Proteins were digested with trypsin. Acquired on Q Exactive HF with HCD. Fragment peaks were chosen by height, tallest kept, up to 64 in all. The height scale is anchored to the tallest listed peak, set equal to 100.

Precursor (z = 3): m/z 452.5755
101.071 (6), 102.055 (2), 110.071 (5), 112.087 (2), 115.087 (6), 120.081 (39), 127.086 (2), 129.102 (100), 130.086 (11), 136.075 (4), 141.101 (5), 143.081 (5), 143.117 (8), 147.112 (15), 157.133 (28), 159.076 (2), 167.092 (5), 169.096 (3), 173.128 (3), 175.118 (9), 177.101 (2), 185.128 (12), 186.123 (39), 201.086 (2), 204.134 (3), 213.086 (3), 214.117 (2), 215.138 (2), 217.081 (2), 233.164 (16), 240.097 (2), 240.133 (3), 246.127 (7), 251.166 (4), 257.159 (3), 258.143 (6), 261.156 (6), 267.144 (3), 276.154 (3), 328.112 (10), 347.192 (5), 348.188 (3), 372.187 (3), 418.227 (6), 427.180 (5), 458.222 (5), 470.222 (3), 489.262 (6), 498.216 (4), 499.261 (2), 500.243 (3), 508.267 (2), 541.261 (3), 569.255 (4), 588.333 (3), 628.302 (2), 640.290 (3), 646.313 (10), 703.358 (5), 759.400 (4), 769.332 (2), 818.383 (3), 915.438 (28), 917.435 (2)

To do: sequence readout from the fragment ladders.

The precursor sits at m/z 452.5755 with charge 3+, so the neutral mass is 1354.705 Da.

y series (read from the C-terminus; start 19.018, water plus a proton):
y1 147.112: +128.094 = K
y2 276.154: +129.042 = E
y3 347.192: +71.038 = A
y4 418.227: +71.035 = A
y5 489.262: +71.035 = A
y6 588.333: +99.071 = V
y7 703.358: +115.025 = D
y8 818.383: +115.025 = D
y9 915.438: +97.055 = P
Last y ion to MH+: 440.27 = a stretch of undetermined residues

What the steps support is [440.27 Da]PDDVAAAEK; they leave the rest open.

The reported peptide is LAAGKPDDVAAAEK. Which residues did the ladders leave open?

LAAGK weighs 440.275, for the gap of 440.27.
Whole peptide: calculated 1354.709 Da, measured 1354.705.

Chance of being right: 99%
Peak annotations: imm E 102.055 | y1-18 129.102 | y1-17 130.086 | y1 147.112 | a2 157.133 | b2 185.128 | AAA internal 214.117 | AGK internal 257.159 | y2-18 258.143 | b6-17(2+) 261.156 | y2 276.154 | PDD internal 328.112 | y3 347.192 | y4 418.227 | PDDV internal 427.180 | y9(2+) 458.222 | y5 489.262 | PDDVA internal 498.216 | PDDVAA internal 569.255 | y6 588.333 | y7 703.358 | y8 818.383 | y9 915.438